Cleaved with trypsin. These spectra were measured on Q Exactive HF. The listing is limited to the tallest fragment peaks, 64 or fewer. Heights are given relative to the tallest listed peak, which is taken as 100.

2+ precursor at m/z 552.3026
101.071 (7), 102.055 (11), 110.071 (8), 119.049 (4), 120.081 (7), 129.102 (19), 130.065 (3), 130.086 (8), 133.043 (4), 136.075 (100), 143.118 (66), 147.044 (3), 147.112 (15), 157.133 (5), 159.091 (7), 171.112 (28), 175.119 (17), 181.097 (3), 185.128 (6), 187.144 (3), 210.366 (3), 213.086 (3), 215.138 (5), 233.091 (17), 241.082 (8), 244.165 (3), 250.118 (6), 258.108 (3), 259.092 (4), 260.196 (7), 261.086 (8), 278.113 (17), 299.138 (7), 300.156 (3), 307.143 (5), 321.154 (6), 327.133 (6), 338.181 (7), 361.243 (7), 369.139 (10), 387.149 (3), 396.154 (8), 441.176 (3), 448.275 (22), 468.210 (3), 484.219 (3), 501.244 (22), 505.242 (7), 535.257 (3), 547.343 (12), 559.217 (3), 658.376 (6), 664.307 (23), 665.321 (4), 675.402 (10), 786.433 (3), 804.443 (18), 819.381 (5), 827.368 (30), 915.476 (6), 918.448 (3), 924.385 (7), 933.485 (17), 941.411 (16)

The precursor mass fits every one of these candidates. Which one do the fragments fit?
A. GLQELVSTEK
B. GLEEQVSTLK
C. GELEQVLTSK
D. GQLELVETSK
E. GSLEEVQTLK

Choice B, GLEEQVSTLK. Matches (b and y ions) = 3 for A, 10 for B, 6 for C, 1 for D and 3 for E.

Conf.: confident, 99%
Peak labels: y1 147.112, y2 260.196, y3 361.243, y4 448.275, y5 547.343, y6 675.402, y7 804.443, y8 933.485, b2 171.112, b3 300.156, y1-H2O 129.102, y1-NH3 130.086, y6-NH3 658.376, y7-H2O 786.433, y8-H2O 915.476, b8-NH3 827.368, a2 143.118, int. EEQ-H2O 369.139, int. EEQ 387.149, immonium Q 101.071, immonium E 102.055
Probable co-eluting peptide: YNYYYYR, 2+, precursor 552.74. Ions: y1 175.119, b2 278.113, y2 338.181, b3 441.176, y3 501.244, y4 664.307, y6 941.411